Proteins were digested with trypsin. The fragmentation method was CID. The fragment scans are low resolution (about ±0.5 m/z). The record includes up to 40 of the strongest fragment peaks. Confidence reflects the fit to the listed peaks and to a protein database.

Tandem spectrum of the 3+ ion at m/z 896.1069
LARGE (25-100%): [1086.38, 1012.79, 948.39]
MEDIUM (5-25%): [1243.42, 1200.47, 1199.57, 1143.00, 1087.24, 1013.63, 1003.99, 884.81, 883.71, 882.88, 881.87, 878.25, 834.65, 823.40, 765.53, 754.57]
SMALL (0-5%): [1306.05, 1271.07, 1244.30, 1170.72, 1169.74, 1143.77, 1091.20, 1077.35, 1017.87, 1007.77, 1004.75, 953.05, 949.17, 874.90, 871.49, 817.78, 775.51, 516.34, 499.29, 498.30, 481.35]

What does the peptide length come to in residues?
Number of residues: 23.

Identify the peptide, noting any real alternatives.
SNSNLFEINC[Carbamidomethyl]NEEKLESFVTALK (99%)

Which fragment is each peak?
y7 at 765.53 | y9 at 1007.77 | y13++ at 754.57 | y14++ at 834.65 | y16++ at 948.39 | y17++ at 1012.79 | y18++ at 1086.38 | y19++ at 1143.00 | y20++ at 1199.57 | y21++ at 1243.42 | b5 at 516.34 | b5-H2O at 498.30 | b5-NH3 at 499.29

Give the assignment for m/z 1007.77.
m/z 1007.77 corresponds to y9, i.e. the last 9 residues (LESFVTALK), charge 1+.

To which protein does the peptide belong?
Immunity protein WapI (wapI, Q07836), residues 107 to 129.